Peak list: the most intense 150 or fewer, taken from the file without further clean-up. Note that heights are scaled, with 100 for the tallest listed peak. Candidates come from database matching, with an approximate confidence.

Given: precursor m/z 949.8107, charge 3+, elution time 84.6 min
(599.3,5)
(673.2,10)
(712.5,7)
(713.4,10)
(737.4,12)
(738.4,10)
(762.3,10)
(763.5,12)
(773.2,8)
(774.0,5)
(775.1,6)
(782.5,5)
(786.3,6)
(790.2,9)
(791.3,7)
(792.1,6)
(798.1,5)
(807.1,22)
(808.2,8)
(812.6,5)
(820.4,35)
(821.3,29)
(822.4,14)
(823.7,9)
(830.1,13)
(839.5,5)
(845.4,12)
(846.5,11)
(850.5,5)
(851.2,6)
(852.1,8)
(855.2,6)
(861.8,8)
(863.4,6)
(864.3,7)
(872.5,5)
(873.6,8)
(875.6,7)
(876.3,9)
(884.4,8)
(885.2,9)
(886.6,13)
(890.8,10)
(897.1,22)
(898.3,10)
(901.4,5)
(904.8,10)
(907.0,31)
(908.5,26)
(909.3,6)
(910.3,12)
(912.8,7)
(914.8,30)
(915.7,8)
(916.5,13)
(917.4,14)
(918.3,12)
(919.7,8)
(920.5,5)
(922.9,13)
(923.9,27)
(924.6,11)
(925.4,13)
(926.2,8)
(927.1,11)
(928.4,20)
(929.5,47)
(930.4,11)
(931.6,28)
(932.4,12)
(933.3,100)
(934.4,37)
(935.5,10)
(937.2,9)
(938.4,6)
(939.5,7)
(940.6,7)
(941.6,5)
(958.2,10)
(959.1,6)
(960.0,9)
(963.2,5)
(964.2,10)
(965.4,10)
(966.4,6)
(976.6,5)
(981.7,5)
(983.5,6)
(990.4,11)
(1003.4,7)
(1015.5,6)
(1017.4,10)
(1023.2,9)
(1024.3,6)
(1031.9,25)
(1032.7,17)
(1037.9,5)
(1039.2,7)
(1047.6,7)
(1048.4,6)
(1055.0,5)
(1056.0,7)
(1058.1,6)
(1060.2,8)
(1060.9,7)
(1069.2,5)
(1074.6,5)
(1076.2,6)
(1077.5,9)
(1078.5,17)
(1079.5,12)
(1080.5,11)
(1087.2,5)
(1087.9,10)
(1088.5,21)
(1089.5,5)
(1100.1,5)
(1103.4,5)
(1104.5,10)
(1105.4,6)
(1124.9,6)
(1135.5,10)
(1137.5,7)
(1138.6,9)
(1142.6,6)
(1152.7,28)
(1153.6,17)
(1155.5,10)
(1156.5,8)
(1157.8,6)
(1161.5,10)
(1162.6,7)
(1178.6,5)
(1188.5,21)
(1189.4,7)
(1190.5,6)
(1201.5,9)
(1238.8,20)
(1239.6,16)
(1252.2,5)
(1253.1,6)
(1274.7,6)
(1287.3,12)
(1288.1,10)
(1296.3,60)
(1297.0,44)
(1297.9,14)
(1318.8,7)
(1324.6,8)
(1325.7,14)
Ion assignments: {"873.6": "y8", "1155.5": "y11 +PAN", "762.3": "y14^2 +VRL", "820.4": "y15^2 +D", "884.4": "y16^2 +E", "958.2": "y17^2 +F", "1152.7": "y20^2 +ELF", "1238.8": "y22^2 +TA", "1296.3": "y23^2 +D", "673.2": "b6", "786.3": "b7 +L", "933.3": "b8 +F", "1324.6": "b11 +FED", "934.4": "b8 13C", "1156.5": "y11 13C"}
Putative peptide: [+57.0215]-AQDTAELFFEDVRLPANALLGEENK
Est. probability: 0.65
Alternatives: something else [0.35]

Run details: The protease used was trypsin. MS/MS fragmentation: CID. Fragment masses are of low resolution, good to about 0.5 m/z.